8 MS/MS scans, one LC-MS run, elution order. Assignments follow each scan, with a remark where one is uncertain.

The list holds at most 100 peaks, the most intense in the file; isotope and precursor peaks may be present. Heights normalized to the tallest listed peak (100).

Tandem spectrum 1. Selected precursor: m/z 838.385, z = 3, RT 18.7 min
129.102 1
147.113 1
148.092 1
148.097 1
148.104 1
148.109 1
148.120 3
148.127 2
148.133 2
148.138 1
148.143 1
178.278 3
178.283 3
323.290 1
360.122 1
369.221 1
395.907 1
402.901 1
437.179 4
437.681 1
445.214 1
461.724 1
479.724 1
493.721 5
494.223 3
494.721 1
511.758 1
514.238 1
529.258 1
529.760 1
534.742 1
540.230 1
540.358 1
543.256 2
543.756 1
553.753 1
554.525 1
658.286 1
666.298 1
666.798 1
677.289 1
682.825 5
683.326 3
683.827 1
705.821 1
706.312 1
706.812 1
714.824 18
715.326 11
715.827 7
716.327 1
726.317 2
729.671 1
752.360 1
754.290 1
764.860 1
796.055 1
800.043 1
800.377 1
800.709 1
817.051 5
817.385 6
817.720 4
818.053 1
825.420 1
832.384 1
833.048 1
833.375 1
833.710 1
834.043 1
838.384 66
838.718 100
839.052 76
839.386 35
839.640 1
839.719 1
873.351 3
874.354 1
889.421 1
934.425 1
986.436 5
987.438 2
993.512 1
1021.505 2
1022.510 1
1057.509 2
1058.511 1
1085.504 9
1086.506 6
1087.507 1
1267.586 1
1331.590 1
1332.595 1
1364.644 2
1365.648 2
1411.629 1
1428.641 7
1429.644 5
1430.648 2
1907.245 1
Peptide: DRQNPDM[Oxidation]LVPPETDHGTVSNM[Oxidation]K (90%)
Assignments: 129.10 (y1-H2O), 147.11 (y1), 360.12 (PDM[Oxidation] internal), 437.18 (b7²⁺), 437.68 (b7²⁺+i), 445.21 (y8²⁺), 493.72 (b8²⁺), 494.22 (b8²⁺+i), 494.72 (b8²⁺+2i), 514.24 (b4), 534.74 (b9-NH3²⁺), 540.23 (PPETD internal), 543.26 (b9²⁺), 543.76 (b9²⁺+i), 666.30 (y12²⁺), 666.80 (y12²⁺+i), 677.29 (PPETDH internal), 682.83 (y13-CH4SO²⁺), 683.33 (y13-CH4SO²⁺+i), 683.83 (y13-CH4SO²⁺+2i), 705.82 (y13-H2O²⁺), 706.31 (y13-NH3²⁺), 706.81 (y13-NH3²⁺+i), 714.82 (y13²⁺), 715.33 (y13²⁺+i), 715.83 (y13²⁺+2i), 716.33 (y13²⁺+3i), 726.32 (b6), 752.36 (y7), 800.04 (y21³⁺), 800.38 (y21³⁺+i), 800.71 (y21³⁺+2i), 817.05 (precursor-CH4SO³⁺), 817.39 (precursor-CH4SO³⁺+i), 817.72 (precursor-CH4SO³⁺+2i), 818.05 (precursor-CH4SO³⁺+3i), 825.42 (y8-CH4SO), 832.38 (precursor-H2O³⁺), 838.38 (precursor³⁺), 838.72 (precursor³⁺+i), 839.05 (precursor³⁺+2i), 839.39 (precursor³⁺+3i), 873.35 (b7), 874.35 (b7+i), 889.42 (y8), 986.44 (b8), 987.44 (b8+i), 1021.51 (b9-CH4SO), 1022.51 (b9-CH4SO+i), 1057.51 (a9), 1058.51 (a9+i), 1085.50 (b9), 1086.51 (b9+i), 1087.51 (b9+2i), 1267.59 (y12-CH4SO), 1331.59 (y12), 1332.60 (y12+i), 1364.64 (y13-CH4SO), 1365.65 (y13-CH4SO+i), 1428.64 (y13), 1429.64 (y13+i), 1430.65 (y13+2i)

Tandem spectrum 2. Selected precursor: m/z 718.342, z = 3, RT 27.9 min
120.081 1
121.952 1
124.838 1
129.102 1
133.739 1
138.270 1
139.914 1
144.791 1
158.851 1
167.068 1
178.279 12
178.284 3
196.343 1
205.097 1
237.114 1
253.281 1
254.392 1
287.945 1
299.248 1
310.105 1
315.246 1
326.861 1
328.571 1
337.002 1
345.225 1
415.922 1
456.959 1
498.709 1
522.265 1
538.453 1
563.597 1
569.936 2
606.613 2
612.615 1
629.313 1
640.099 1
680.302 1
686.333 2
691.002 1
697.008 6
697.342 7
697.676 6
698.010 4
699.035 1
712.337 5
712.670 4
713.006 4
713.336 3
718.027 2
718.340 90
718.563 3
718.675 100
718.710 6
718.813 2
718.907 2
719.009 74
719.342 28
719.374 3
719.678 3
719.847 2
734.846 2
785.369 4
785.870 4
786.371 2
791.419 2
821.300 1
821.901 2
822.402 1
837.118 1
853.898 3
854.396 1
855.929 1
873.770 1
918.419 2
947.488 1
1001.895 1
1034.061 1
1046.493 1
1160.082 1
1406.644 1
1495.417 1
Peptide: FGIEHTFVDM[Oxidation]TDRNEVAR (90%)
Assignments: 120.08 (immonium F), 205.10 (b2), 345.23 (y3), 612.62 (y15³⁺), 697.01 (precursor-CH4SO³⁺), 697.34 (precursor-CH4SO³⁺+i), 697.68 (precursor-CH4SO³⁺+2i), 698.01 (precursor-CH4SO³⁺+3i), 712.34 (precursor-H2O³⁺), 712.67 (precursor-H2O³⁺+i), 713.01 (precursor-H2O³⁺+2i), 713.34 (precursor-H2O³⁺+3i), 718.34 (precursor³⁺), 718.68 (precursor³⁺+i), 734.85 (y12²⁺), 785.37 (y13²⁺), 785.87 (y13²⁺+i), 786.37 (y13²⁺+2i), 821.90 (y14-CH4SO²⁺), 822.40 (y14-CH4SO²⁺+i), 853.90 (y14²⁺), 854.40 (y14²⁺+i), 918.42 (y15²⁺), 1046.49 (b9)

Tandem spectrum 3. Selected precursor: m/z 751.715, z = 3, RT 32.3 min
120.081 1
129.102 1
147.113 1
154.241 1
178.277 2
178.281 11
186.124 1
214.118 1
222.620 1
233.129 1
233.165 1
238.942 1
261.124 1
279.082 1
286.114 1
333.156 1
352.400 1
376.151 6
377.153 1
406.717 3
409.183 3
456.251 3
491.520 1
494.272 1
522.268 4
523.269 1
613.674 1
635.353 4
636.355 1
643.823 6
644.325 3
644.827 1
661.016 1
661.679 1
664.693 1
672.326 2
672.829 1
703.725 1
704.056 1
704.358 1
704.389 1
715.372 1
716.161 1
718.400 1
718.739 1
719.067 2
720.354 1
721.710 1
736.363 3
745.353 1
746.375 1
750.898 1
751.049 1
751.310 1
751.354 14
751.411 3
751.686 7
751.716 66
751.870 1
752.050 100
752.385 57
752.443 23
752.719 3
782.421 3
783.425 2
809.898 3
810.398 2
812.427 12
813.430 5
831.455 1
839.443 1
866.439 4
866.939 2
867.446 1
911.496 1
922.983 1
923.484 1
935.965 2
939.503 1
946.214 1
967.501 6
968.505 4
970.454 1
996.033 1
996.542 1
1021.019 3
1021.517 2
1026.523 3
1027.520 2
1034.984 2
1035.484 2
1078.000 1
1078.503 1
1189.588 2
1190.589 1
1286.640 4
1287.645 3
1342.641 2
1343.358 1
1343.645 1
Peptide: AAEHILFGQPYDVPERPADK (99%)
Assignments: 120.08 (immonium F), 129.10 (y1-H2O), 147.11 (y1), 233.13 (PY-CO internal), 261.12 (PY internal), 333.16 (FGQ internal), 376.15 (PYD internal), 377.15 (PYD internal+i), 406.72 (y7²⁺), 409.18 (b4), 456.25 (y8²⁺), 494.27 (a5), 522.27 (b5), 523.27 (b5+i), 635.35 (b6), 636.36 (b6+i), 643.82 (y11²⁺), 644.33 (y11²⁺+i), 644.83 (y11²⁺+2i), 704.36 (y18³⁺), 715.37 (y6), 736.36 (y13²⁺), 751.72 (precursor³⁺), 752.05 (precursor³⁺+i), 752.39 (precursor³⁺+2i), 752.72 (precursor³⁺+3i), 782.42 (b7), 783.43 (b7+i), 809.90 (y14²⁺), 810.40 (y14²⁺+i), 812.43 (y7), 813.43 (y7+i), 839.44 (b8), 866.44 (y15²⁺), 866.94 (y15²⁺+i), 867.45 (y15²⁺+2i), 911.50 (y8), 922.98 (y16²⁺), 923.48 (y16²⁺+i), 939.50 (a9), 967.50 (b9), 968.51 (b9+i), 1026.52 (y9), 1027.52 (y9+i), 1189.59 (y10), 1190.59 (y10+i), 1286.64 (y11), 1287.65 (y11+i), 1342.64 (b12), 1343.65 (b12+i)

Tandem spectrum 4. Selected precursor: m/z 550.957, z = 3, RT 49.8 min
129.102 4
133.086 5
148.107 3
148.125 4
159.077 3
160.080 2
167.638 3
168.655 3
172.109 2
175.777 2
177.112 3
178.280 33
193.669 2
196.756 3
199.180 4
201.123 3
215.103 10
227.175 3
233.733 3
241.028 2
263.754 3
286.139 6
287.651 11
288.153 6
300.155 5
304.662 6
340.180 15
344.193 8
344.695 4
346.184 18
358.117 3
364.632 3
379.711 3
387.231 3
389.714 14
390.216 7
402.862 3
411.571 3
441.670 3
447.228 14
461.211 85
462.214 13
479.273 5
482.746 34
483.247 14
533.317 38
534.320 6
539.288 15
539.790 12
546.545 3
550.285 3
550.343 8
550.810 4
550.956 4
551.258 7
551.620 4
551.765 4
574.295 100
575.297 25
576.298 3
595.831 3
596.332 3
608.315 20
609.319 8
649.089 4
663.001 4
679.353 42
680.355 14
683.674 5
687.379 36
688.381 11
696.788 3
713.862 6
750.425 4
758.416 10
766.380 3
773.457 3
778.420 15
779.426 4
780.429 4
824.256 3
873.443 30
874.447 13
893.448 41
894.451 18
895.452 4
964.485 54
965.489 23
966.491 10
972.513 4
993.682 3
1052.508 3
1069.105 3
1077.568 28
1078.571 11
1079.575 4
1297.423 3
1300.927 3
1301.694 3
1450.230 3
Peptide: [Acetyl]-M[Oxidation]NKVKVVDSIMGSGK (30%); or [Acetyl]-M[Oxidation]NKVKVDVSIMGSGK (10%)
The peaks leave doubt about the order of one residue pair.
Assignments under the best match: 129.10 (y1-H2O), 287.65 (y6-H2O²⁺), 288.15 (y6-H2O²⁺+i), 340.18 (y7²⁺), 379.71 (b6²⁺), 447.23 (y9²⁺), 574.30 (y6-H2O), 575.30 (y6-H2O+i), 576.30 (y6-H2O+2i), 679.35 (y7), 680.36 (y7+i), 758.42 (b6), 893.45 (y9), 894.45 (y9+i), 895.45 (y9+2i), 972.51 (b8)

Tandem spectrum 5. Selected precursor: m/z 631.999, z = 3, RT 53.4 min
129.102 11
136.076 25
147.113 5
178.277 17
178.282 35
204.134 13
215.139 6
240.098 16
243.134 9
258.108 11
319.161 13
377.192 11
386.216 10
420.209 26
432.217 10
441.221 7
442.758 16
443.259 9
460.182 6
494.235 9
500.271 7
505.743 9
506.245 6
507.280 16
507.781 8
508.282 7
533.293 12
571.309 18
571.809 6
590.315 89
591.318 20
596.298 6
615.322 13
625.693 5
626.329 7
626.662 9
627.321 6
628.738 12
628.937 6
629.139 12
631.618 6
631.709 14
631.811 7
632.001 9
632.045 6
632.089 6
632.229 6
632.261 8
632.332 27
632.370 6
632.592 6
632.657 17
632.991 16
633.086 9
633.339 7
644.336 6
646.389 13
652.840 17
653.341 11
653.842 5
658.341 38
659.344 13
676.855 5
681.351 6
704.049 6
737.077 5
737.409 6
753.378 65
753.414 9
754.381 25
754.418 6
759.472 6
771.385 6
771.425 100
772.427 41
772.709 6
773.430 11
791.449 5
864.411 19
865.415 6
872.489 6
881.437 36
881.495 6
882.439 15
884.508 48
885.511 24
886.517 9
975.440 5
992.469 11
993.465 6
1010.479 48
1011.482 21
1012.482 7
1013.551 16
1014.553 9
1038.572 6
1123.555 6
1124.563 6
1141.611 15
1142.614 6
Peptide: KEEISALIEQYGLTDGK (99%)
Assignments: 129.10 (y1-H2O), 136.08 (immonium Y), 147.11 (y1), 204.13 (y2), 215.14 (LT internal), 240.10 (EQ-H2O internal), 243.13 (EI internal), 258.11 (EQ internal), 319.16 (y3), 377.19 (y7²⁺), 386.22 (b7²⁺), 420.21 (y4), 432.22 (y8-H2O²⁺), 441.22 (y8²⁺), 442.76 (b8²⁺), 443.26 (b8²⁺+i), 500.27 (b4), 505.74 (y9²⁺), 506.25 (y9²⁺+i), 507.28 (b9²⁺), 507.78 (b9²⁺+i), 508.28 (b9²⁺+2i), 533.29 (y5), 571.31 (b10²⁺), 571.81 (b10²⁺+i), 590.32 (y6), 591.32 (y6+i), 632.00 (precursor³⁺), 652.84 (b11²⁺), 653.34 (b11²⁺+i), 653.84 (b11²⁺+2i), 658.34 (b6), 659.34 (b6+i), 681.35 (b12²⁺), 753.38 (y7), 753.41 (b7-H2O), 754.38 (y7+i), 754.42 (b7-H2O+i), 771.43 (b7), 772.43 (b7+i), 773.43 (b7+2i), 864.41 (y8-NH3), 865.42 (y8-NH3+i), 881.44 (y8), 882.44 (y8+i), 884.51 (b8), 885.51 (b8+i), 886.52 (b8+2i), 992.47 (y9-H2O), 993.47 (y9-H2O+i), 1010.48 (y9), 1011.48 (y9+i), 1012.48 (y9+2i), 1013.55 (b9), 1014.55 (b9+i), 1123.56 (y10), 1124.56 (y10+i), 1141.61 (b10), 1142.61 (b10+i)

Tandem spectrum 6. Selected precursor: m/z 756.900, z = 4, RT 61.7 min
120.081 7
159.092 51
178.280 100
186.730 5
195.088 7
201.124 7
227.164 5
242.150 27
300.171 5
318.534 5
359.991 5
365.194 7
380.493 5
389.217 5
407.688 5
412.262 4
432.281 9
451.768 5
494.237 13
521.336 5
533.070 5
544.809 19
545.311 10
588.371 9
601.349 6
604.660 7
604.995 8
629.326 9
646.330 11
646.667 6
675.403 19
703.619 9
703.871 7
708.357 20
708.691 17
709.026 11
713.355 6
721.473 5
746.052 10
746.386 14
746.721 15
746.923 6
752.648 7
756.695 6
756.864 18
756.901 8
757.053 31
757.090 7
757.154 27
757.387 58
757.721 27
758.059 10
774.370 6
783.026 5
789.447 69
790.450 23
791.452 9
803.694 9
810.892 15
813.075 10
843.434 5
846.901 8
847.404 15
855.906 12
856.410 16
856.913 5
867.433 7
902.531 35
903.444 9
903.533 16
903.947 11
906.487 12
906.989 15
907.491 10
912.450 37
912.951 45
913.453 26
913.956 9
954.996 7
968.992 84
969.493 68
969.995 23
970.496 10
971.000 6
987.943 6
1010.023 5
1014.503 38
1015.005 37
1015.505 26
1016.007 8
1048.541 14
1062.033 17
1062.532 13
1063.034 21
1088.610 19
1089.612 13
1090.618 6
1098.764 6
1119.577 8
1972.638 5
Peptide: GHAVEPSASLVPHEDPSLLWINSGVATLK (90%)
Assignments: 159.09 (immonium W), 195.09 (b2), 201.12 (SL internal), 300.17 (LW internal), 365.19 (b4), 432.28 (y4), 451.77 (y9²⁺), 494.24 (b5), 544.81 (y10²⁺), 545.31 (y10²⁺+i), 588.37 (y6), 601.35 (y11²⁺), 646.33 (b19³⁺), 646.67 (b19³⁺+i), 675.40 (y7), 708.36 (b20³⁺), 708.69 (b20³⁺+i), 709.03 (b20³⁺+2i), 746.05 (b21³⁺), 746.39 (b21³⁺+i), 746.72 (b21³⁺+2i), 752.65 (precursor-NH3⁴⁺), 756.90 (precursor⁴⁺), 757.15 (precursor⁴⁺+i), 789.45 (y8), 790.45 (y8+i), 791.45 (y8+2i), 813.08 (b23³⁺), 846.90 (b17-H2O²⁺), 847.40 (b17-H2O²⁺+i), 855.91 (b17²⁺), 856.41 (b17²⁺+i), 856.91 (b17²⁺+2i), 902.53 (y9), 903.44 (b18-H2O²⁺), 903.53 (y9+i), 903.95 (b18-H2O²⁺+i), 912.45 (b18²⁺), 912.95 (b18²⁺+i), 913.45 (b18²⁺+2i), 913.96 (b18²⁺+3i), 968.99 (b19²⁺), 969.49 (b19²⁺+i), 970.00 (b19²⁺+2i), 970.50 (b19²⁺+3i), 1048.54 (b11), 1062.03 (b20²⁺), 1062.53 (b20²⁺+i), 1063.03 (b20²⁺+2i), 1088.61 (y10), 1089.61 (y10+i), 1090.62 (y10+2i)

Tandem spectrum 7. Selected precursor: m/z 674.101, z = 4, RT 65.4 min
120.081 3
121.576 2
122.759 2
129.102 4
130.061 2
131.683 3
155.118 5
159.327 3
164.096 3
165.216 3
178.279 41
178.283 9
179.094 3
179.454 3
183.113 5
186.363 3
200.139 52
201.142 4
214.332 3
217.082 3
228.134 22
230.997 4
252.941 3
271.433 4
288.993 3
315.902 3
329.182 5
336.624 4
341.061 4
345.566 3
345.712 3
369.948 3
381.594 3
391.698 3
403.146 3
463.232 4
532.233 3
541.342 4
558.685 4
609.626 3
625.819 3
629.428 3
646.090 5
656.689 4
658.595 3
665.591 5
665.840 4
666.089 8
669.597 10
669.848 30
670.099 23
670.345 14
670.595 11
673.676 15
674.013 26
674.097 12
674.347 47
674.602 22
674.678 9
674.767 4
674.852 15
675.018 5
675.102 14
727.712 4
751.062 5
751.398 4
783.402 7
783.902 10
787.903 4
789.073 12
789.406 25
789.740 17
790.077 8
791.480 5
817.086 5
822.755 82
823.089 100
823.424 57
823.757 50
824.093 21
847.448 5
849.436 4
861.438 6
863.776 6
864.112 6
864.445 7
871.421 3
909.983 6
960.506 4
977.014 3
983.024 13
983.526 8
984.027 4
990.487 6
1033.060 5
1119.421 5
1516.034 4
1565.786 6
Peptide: NLTDADVSALKPFAFIDEADISGRK (90%)
Assignments: 120.08 (immonium F), 129.10 (y1-H2O), 200.14 (a2), 201.14 (a2+i), 217.08 (TD internal), 228.13 (b2), 329.18 (b3), 403.15 (TDAD internal), 463.23 (PFAF internal), 625.82 (y11²⁺), 669.60 (precursor-H2O⁴⁺), 669.85 (precursor-NH3⁴⁺), 670.10 (precursor-NH3⁴⁺+i), 670.35 (precursor-NH3⁴⁺+2i), 670.60 (precursor-NH3⁴⁺+3i), 674.10 (precursor⁴⁺), 783.40 (y14²⁺), 783.90 (y14²⁺+i), 789.07 (y22³⁺), 789.41 (y22³⁺+i), 789.74 (y22³⁺+2i), 790.08 (y22³⁺+3i), 822.76 (y23³⁺), 823.09 (y23³⁺+i), 823.42 (y23³⁺+2i), 823.76 (y23³⁺+3i), 847.45 (y15²⁺), 983.02 (y18²⁺), 983.53 (y18²⁺+i), 984.03 (y18²⁺+2i), 990.49 (y9), 1565.79 (y14)

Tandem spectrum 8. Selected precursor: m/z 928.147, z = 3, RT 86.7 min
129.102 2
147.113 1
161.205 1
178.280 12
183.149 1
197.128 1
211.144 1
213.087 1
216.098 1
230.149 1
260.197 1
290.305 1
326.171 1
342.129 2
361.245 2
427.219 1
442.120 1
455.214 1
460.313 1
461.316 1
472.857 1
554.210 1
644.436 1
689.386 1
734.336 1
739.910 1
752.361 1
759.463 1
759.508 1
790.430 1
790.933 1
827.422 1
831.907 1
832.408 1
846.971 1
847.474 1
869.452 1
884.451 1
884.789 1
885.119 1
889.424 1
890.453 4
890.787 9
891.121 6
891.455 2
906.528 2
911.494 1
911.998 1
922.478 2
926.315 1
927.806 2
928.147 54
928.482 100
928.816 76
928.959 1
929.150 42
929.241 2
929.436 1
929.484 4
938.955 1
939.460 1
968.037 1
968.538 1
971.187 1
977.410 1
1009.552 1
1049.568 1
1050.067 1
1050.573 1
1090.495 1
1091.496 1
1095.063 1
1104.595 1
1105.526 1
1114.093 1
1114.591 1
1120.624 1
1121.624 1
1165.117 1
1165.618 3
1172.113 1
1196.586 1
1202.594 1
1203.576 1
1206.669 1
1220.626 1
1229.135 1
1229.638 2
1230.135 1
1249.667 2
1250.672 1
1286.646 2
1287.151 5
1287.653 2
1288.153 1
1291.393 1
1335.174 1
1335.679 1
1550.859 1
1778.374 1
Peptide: LPDETEYLELTTKEDVFDAIVTLK (99%)
Assignments: 129.10 (y1-H2O), 147.11 (y1), 183.15 (a2), 211.14 (b2), 260.20 (y2), 326.17 (b3), 342.13 (PDE internal), 361.25 (y3), 427.22 (a4), 455.21 (b4), 460.31 (y4), 461.32 (y4+i), 644.44 (y6), 689.39 (y12²⁺), 739.91 (y13²⁺), 759.46 (y7), 790.43 (y14²⁺), 790.93 (y14²⁺+i), 831.91 (b14²⁺), 832.41 (b14²⁺+i), 846.97 (y15²⁺), 847.47 (y15²⁺+i), 889.42 (b15²⁺), 890.45 (y23³⁺), 890.79 (y23³⁺+i), 891.12 (y23³⁺+2i), 891.46 (y23³⁺+3i), 906.53 (y8), 911.49 (y16²⁺), 912.00 (y16²⁺+i), 922.48 (precursor-NH3³⁺), 928.15 (precursor³⁺), 928.48 (precursor³⁺+i), 928.82 (precursor³⁺+2i), 929.15 (precursor³⁺+3i), 938.96 (b16²⁺), 939.46 (b16²⁺+i), 968.04 (y17²⁺), 968.54 (y17²⁺+i), 1049.57 (y18²⁺), 1050.07 (y18²⁺+i), 1050.57 (y18²⁺+2i), 1090.50 (b9), 1091.50 (b9+i), 1105.53 (b19²⁺), 1114.09 (y19²⁺), 1114.59 (y19²⁺+i), 1120.62 (y10), 1121.62 (y10+i), 1202.59 (b21-H2O²⁺), 1203.58 (b10), 1220.63 (y21-NH3²⁺), 1229.14 (y21²⁺), 1229.64 (y21²⁺+i), 1230.14 (y21²⁺+2i), 1249.67 (y11), 1250.67 (y11+i), 1286.65 (y22²⁺), 1287.15 (y22²⁺+i), 1287.65 (y22²⁺+2i), 1288.15 (y22²⁺+3i), 1335.17 (y23²⁺), 1335.68 (y23²⁺+i)

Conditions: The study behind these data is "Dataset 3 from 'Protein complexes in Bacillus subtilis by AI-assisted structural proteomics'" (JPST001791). The biological source of the sample is Bacillus subtilis subsp. subtilis str. 168. The sample: strain: 168; material: cells, soluble proteome; treatment: in-cell crosslinking with DSSO; extract: crosslinked peptides enriched by cation exchange and size exclusion chromatography. Proteolytic enzyme: trypsin. The spectra were recorded on Orbitrap Fusion Lumos.